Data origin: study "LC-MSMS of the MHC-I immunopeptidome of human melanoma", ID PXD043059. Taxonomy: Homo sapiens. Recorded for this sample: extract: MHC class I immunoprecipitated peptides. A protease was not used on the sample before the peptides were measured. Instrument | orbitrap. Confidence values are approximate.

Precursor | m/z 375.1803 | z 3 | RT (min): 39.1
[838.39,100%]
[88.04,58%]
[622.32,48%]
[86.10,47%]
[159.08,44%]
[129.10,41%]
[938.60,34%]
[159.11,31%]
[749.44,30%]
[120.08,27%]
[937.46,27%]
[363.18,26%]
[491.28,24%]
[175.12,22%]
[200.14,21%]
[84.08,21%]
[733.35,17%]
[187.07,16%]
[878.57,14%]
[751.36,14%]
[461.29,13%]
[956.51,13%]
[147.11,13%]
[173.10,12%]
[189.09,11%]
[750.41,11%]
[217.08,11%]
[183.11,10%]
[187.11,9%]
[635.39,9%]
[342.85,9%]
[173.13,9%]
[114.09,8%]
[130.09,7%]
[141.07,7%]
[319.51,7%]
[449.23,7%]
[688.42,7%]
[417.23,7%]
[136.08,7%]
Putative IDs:
* DAVSEMKMGR (prob. 0.99)
Modified residues: none
Molecular formula: C44H78N14O16S2
Error: +2.6 ppm
Matched intensity: 56%
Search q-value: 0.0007
Observed mass: 1122.519 Da
Order taken from the database: D1-A2, M8-G9
Explained peaks:
[838.39,100%] y7
[88.04,58%] a1
[622.32,48%] y5
[86.10,47%] n/a
[159.08,44%] a2
[129.10,41%] n/a
[938.60,34%] n/a
[159.11,31%] internal VS-CO
[749.44,30%] n/a
[120.08,27%] n/a
[937.46,27%] y8
[363.18,26%] y3
[491.28,24%] y4
[175.12,22%] y1
[200.14,21%] n/a
[84.08,21%] imm. K-NH3
[733.35,17%] y6-H2O
[187.07,16%] b2
[878.57,14%] n/a
[751.36,14%] y6
[461.29,13%] n/a
[956.51,13%] n/a
[147.11,13%] n/a
[173.10,12%] n/a
[189.09,11%] internal SE-CO
[750.41,11%] n/a
[217.08,11%] internal SE
[183.11,10%] n/a
[187.11,9%] internal VS
[635.39,9%] n/a
[342.85,9%] n/a
[173.13,9%] n/a
[114.09,8%] n/a
[130.09,7%] n/a
[141.07,7%] n/a
[319.51,7%] n/a
[449.23,7%] n/a
[688.42,7%] n/a
[417.23,7%] n/a
[136.08,7%] n/a